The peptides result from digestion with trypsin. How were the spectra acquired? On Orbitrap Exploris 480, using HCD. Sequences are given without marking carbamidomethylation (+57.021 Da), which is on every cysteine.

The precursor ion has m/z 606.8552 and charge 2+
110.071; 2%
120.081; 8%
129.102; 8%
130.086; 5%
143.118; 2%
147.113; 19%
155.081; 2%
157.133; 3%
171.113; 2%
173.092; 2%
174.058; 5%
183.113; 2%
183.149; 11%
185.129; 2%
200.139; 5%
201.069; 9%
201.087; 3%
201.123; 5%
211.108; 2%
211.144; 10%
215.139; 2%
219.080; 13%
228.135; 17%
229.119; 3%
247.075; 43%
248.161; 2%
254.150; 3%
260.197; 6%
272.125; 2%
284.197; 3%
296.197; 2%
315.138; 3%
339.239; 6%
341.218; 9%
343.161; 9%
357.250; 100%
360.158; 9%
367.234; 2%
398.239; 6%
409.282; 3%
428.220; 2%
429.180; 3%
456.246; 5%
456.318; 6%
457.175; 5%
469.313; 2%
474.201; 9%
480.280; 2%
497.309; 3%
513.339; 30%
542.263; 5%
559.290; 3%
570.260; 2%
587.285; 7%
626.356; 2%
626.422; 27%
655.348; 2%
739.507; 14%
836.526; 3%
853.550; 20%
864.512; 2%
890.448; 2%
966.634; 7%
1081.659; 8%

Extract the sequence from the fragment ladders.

The precursor's neutral mass is 1211.696 Da, given m/z 606.8552 and charge 2+.

y ladder as read from the C-terminus, with water plus a proton (19.018) as the base:
y1 147.113: +128.095 = K
y2 260.197: +113.084 = L/I
y3 357.250: +97.053 = P
y4 456.318: +99.068 = V
y5 513.339: +57.021 = G
y6 626.422: +113.083 = L/I
y7 739.507: +113.085 = L/I
y8 853.550: +114.043 = N
y9 966.634: +113.084 = L/I
y10 1081.659: +115.025 = D
From the final y ion to the full peptide (MH+): 131.04 = M

The b ions, taken from the N-terminus, build up from a proton (1.007):
b2 247.075: +246.068 = a mass that would fit D + M
b3 360.158: +113.083 = L/I
b4 474.201: +114.043 = N
b5 587.285: +113.084 = L/I

Matched peptide: MDINLIGVPLK. Calculated mass: 1211.695 Da. These steps cannot tell L from I.

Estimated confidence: near certain
Peak identities:
129.102  y1-H2O+
130.086  y1-NH3+
143.118  int(IG-CO)
147.113  y1+
171.113  int(IG)
183.149  int(PL-CO)
200.139  int(IN-CO)
201.123  int(DI-CO)
211.144  int(PL)
219.080  a2+
228.135  int(IN)
229.119  int(DI)
247.075  b2+
254.150  int(GVP)
260.197  y2+
284.197  int(LIG)
339.239  y3-H2O+
341.218  int(INL)
343.161  int(DIN)
357.250  y3+
360.158  b3+
367.234  int(IGVP)
398.239  int(NLIG)
456.246  int(DINL)
456.318  y4+
457.175  b4-NH3+
474.201  b4+
513.339  y5+
559.290  a5+
570.260  b5-NH3+
587.285  b5+
626.422  y6+
739.507  y7+
836.526  y8-NH3+
853.550  y8+
966.634  y9+
1081.659  y10+